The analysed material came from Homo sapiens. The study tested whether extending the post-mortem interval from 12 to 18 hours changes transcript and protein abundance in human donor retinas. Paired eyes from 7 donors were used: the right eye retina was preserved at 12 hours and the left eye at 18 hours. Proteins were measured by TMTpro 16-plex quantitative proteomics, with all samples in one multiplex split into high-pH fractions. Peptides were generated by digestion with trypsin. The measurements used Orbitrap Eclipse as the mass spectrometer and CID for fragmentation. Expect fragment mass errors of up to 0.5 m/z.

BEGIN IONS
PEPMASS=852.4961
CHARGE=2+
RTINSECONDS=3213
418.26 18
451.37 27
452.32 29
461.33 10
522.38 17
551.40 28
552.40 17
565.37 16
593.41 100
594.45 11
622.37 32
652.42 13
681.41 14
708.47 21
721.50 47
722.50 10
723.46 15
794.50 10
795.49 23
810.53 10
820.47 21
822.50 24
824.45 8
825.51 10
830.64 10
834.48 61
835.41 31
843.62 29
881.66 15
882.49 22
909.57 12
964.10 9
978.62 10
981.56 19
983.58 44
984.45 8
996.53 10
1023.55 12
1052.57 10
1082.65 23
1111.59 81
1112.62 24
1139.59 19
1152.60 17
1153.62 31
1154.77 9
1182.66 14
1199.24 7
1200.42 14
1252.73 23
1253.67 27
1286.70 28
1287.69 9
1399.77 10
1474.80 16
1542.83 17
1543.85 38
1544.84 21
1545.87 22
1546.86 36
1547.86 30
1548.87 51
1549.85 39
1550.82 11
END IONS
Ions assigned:
y1 +K[TMTpro]: 451.37
y2 +A: 522.38
y3 +A: 593.41
y4 +N[Deamidated]: 708.47
y5 +S: 795.49
y6 +S: 882.49
y7 +T: 983.58
y8 +V: 1082.65
y9 +A: 1153.62
y10 +V: 1252.73
b1 +[TMTpro]-F: 452.32
b2 +V: 551.40
b3 +A: 622.37
b4 +V: 721.50
b5 +T: 822.50
b6 +S: 909.57
b7 +S: 996.53
b8 +N[Deamidated]: 1111.59
b9 +A: 1182.66
b10 +A: 1253.67
b7-H2O: 978.62
a5: 794.50
p-H2O++: 843.62
b4 13C: 722.50
y7 13C: 984.45
b8 13C: 1112.62
y9 13C: 1154.77
Possible identities:
- [TMTpro]-FVAVTSSN[Deamidated]AAK[TMTpro] (99%)
Elemental formula: C64[13C]14H128N14[15N]4O23
Mass error: +1.5 ppm
Share of listed intensity explained: 51%
Bonds covered: 10 of 10
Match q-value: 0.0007
Organism: Homo sapiens